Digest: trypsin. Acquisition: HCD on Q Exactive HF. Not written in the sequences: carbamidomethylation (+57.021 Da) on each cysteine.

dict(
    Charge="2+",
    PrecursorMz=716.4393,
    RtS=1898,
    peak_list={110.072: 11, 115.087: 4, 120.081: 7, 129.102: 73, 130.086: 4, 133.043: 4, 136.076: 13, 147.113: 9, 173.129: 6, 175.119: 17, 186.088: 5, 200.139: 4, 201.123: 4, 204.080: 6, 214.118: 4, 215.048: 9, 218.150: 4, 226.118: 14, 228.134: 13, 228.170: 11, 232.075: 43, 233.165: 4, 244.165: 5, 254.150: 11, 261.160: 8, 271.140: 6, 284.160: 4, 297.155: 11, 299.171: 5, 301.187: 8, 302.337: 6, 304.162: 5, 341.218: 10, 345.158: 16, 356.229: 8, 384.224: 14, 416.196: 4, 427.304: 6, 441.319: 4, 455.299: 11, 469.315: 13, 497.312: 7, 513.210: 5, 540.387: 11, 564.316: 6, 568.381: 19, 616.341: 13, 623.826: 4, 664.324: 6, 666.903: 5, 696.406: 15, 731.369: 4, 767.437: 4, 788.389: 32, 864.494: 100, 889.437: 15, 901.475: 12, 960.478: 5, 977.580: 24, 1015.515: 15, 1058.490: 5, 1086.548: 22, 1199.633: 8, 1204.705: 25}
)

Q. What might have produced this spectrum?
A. {"VKGGIIPAPNALGPK": 0.99}

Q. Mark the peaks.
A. 129.102: y(1)-H2O; 130.086: y(1)-NH3; 147.113: y(1); 228.134: int(GGI); 228.170: b(2); 244.165: y(2); 284.160: y(3)-NH3; 299.171: int(NAL); 301.187: y(3); 341.218: int(GGII); 356.229: int(KGGI); 384.224: y(8)(2+); 427.304: a(5); 455.299: b(5); 540.387: a(6); 564.316: int(PAPNAL); 568.381: b(6); 666.903: y(14)(2+); 696.406: y(7); 767.437: y(8); 864.494: y(9); 977.580: y(10); 1204.705: y(13)
Likely interfering peptide: ACIANLGDQAIER, charge 2, m/z 715.86; its peaks: 175.119: y(1); 232.075: b(2); 304.162: y(2); 345.158: b(3); 416.196: b(4); 616.341: y(5); 731.369: y(6); 788.389: y(7); 901.475: y(8); 1015.515: y(9); 1086.548: y(10); 1199.633: y(11)